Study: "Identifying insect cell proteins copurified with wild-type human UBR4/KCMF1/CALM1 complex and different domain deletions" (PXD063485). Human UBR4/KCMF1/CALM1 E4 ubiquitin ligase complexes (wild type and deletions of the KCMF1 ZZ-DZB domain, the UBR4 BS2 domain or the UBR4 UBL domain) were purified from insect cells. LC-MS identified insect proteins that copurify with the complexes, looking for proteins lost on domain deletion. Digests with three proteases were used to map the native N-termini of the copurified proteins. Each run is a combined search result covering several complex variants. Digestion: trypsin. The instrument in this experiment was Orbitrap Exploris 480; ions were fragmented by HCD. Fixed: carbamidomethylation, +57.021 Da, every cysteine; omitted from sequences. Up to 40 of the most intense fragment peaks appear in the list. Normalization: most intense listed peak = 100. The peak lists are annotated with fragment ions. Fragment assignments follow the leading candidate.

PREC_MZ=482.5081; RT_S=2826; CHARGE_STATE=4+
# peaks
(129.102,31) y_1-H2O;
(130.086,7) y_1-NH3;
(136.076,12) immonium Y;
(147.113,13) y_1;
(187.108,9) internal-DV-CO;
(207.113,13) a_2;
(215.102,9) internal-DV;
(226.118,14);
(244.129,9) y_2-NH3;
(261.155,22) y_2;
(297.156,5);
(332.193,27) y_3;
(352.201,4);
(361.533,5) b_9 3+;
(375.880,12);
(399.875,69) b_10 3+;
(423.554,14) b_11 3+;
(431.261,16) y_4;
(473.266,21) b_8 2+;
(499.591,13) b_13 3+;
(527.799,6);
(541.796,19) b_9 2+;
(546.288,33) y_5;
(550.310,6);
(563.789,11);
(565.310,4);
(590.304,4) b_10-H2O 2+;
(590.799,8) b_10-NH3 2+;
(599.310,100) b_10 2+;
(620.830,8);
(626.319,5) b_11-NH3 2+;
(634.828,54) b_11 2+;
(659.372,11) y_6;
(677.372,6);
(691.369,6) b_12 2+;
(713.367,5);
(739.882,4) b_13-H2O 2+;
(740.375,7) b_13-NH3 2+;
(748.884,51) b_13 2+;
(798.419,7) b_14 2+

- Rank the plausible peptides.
  AYVRLARDHDALDVANK (very high)

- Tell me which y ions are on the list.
  y1, y2, y3, y4, y5 and y6.